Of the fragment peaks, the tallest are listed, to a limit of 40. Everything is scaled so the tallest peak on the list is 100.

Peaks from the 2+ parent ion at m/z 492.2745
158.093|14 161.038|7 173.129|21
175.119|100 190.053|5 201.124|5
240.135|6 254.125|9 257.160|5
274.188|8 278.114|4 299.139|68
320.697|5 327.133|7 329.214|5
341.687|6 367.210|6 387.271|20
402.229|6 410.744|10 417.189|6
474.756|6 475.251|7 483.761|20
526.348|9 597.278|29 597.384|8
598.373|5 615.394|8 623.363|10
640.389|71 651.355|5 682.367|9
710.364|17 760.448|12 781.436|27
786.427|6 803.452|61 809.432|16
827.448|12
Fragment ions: 175.12 y1, 274.19 y2, 387.27 y3, 329.21 y5++, 410.74 y6++, 327.13 b2, 597.28 b4, 299.14 b4++, 710.36 b5, 809.43 b6, 158.09 y1-NH3, 257.16 y2-NH3, 526.35 y4-NH3, 640.39 y5-NH3, 320.70 y5-NH3++, 803.45 y6-NH3, 402.23 y6-NH3++, 682.37 a5, 781.44 a6, 483.76 p-NH3++, 278.11 int YN
Leading candidate: YYNRLVR, probability 0.95
Chemical formula: C45H70N14O11 | Precursor error: -0.4 ppm | Cleavages seen: 5 of 6 | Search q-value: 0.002 | Source protein: Stanniocalcin-1 (STC1, A0A9L0R8G6) | Observed mass: 982.534 Da

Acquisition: The analysed material came from Equus caballus. The sample was digested using trypsin. Method used for fragmentation: HCD.